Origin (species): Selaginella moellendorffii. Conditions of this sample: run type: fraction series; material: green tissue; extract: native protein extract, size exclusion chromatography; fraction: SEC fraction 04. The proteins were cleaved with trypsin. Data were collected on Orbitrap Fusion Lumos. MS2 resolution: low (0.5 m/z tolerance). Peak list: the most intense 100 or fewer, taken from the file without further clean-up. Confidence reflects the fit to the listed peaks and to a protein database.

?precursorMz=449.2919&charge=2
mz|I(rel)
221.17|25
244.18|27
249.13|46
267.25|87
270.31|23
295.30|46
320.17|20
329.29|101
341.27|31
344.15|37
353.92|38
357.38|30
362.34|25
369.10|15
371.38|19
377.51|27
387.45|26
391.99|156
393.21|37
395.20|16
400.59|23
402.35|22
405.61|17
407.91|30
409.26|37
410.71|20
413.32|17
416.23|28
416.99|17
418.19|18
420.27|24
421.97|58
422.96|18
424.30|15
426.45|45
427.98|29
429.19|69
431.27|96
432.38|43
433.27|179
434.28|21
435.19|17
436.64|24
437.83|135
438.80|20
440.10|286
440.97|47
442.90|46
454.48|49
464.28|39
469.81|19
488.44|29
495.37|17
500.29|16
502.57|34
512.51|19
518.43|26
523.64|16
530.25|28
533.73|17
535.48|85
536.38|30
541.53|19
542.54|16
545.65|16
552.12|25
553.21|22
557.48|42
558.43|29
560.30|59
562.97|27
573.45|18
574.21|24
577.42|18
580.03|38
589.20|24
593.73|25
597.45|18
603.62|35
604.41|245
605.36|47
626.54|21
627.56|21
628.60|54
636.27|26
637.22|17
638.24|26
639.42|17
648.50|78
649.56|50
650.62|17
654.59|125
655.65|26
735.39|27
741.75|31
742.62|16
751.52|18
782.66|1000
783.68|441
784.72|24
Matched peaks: y3 357.38, y5 557.48, y6 628.60, b3 270.31, b4 341.27, b5 454.48, b7 654.59, b8 782.66, b8^2+ 391.99, b7 isotope 655.65, b8 isotope 783.68
Likeliest peptide: VGLALSLKP
How sure: very strong, 99%
PTMs: none
Chemical formula: C42H76N10O11
Calculated mass: 896.5695 Da
Bonds covered: 6 of 8
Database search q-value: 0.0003
From protein: Uncharacterized protein (SELMODRAFT_156847, D8SN26)
Taxon: Selaginella moellendorffii
Measured neutral mass: 896.569 Da
Residues the ladder does not order: V1-L3